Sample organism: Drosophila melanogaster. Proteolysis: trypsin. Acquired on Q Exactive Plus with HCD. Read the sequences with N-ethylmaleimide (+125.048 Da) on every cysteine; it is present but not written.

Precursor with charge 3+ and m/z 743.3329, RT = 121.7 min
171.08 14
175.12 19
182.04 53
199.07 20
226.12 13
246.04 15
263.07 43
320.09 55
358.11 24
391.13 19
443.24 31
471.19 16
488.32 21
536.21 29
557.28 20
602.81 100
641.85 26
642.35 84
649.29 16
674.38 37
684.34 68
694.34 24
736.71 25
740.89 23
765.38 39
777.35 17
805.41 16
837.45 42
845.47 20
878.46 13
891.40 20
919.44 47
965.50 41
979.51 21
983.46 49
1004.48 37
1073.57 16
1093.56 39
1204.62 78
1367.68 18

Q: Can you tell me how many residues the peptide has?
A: It has 19 residues.

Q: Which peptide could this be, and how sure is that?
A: DM(ox)GACEIYPQTIAHNPNGR
Reliability: almost certain, 99%
Lower-ranked matches: n/a

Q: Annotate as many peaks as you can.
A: 175.12 y1; 443.24 y4; 557.28 y5; 694.34 y6; 765.38 y7; 878.46 y8; 979.51 y9; 1204.62 y11; 602.81 y11^2; 1367.68 y12; 684.34 y12^2; 740.89 y13^2; 805.41 y14^2; 919.44 y15^2; 983.46 y17^2; 263.07 b2; 320.09 b3; 391.13 b4; 199.07 b2-CH4SO; 226.12 internal PQ; 358.11 internal CE; 471.19 internal CEI

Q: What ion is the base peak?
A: Ion y11^2 is the peak at m/z 602.81: the last 11 residues (PQTIAHNPNGR), charge 2+.